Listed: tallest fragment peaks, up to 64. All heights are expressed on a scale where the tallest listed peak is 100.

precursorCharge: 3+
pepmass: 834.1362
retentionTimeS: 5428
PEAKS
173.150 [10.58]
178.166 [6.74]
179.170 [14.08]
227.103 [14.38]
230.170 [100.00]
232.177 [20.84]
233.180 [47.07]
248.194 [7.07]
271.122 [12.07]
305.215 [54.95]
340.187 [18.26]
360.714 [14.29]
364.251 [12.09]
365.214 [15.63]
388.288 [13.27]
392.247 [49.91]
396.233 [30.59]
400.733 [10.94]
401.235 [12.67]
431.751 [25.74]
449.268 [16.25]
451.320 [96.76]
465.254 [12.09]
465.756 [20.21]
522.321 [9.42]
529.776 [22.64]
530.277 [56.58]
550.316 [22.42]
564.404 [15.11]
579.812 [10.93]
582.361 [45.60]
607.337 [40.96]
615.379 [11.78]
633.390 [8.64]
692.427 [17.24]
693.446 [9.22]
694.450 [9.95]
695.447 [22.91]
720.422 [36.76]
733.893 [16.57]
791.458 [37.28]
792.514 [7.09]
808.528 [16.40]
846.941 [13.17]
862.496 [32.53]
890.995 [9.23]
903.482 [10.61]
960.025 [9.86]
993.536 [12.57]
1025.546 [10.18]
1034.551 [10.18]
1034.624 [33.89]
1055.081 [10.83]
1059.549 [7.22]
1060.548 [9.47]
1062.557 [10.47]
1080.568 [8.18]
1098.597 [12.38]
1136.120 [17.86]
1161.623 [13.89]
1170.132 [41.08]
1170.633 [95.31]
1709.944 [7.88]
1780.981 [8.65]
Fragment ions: 451.32 (y1 +K[TMTpro]); 582.36 (y2 +M); 695.45 (y3 +I); 808.53 (y4 +L); 1034.62 (y6 +PE); 1709.94 (y12); 1780.98 (y13 +A); 891.00 (y13++); 1055.08 (y17++); 392.25 (b1 +[TMTpro]-S); 449.27 (b2 +G); 550.32 (b3 +T); 607.34 (b4 +G); 720.42 (b5 +I); 791.46 (b6 +A); 862.50 (b7 +A); 993.54 (b8 +M); 1080.57 (b9 +S); 733.89 (b12++ +VMR); 846.94 (b14++ +PE); 903.48 (b15++ +L); 960.03 (b16++ +I); 1025.55 (b17++ +M); 1062.56 (b9-H2O); 1161.62 (b10-H2O); 364.25 (a1); 522.32 (a3); 692.43 (a5); 227.10 (PE internal); 340.19 (PEL internal); 305.22 (cleaved tag)
Suggested sequence: [TMTpro]-SGTGIAAMSVMRPELIMK[TMTpro]
Conf.: 0.99
Lower-ranked matches: none close
Modifications: a TMTpro tag on the N-terminus and a TMTpro tag on K18; Precursor mass error: -0.2 ppm; Matched intensity: 50%; Bond coverage: 14 of 17; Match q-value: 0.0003; Protein's organism: Rattus norvegicus; Residues whose order the peaks leave open: V10-R12, P13-E14

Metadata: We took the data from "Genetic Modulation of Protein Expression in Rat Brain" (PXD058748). The biological source of the sample is Rattus norvegicus. Sample conditions: material: whole brain. Protease: trypsin. Acquisition details: instrument Orbitrap Fusion, fragmentation HCD.